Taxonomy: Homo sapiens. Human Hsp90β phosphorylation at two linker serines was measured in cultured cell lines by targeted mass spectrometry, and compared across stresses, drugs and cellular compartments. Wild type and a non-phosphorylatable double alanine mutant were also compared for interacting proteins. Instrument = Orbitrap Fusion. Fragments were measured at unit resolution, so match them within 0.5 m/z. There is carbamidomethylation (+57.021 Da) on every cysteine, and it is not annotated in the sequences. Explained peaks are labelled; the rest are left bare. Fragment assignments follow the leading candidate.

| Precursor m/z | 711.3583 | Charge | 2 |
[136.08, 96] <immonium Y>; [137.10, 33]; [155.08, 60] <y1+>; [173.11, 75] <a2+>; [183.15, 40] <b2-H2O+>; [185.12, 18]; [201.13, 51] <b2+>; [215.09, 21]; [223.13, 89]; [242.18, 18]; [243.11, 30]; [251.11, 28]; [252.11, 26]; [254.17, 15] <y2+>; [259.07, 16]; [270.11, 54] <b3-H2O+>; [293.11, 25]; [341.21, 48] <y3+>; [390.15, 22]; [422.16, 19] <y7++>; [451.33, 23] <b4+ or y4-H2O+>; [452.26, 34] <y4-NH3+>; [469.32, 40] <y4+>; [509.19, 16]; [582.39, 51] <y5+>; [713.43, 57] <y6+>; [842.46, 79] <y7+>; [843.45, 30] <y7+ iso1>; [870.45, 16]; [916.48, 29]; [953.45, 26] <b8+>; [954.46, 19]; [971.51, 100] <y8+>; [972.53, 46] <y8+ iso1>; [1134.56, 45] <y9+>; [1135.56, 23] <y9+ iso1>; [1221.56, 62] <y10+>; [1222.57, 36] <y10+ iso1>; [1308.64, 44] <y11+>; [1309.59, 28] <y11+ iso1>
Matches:
* LSSYEEMLQSVK[Label:13C(6)15N(2)], probability 0.99
Formula: C55[13C]6H100N12[15N]2O22S | Monoisotopic mass: 1420.6999 Da | Mass error: +1.5 ppm | Explained intensity: 75% | Source protein: Exocyst complex component 1 (EXOC1, Q9NV70) | Position in protein: 235-246 | Organism: Homo sapiens | Order not shown by the fragments: none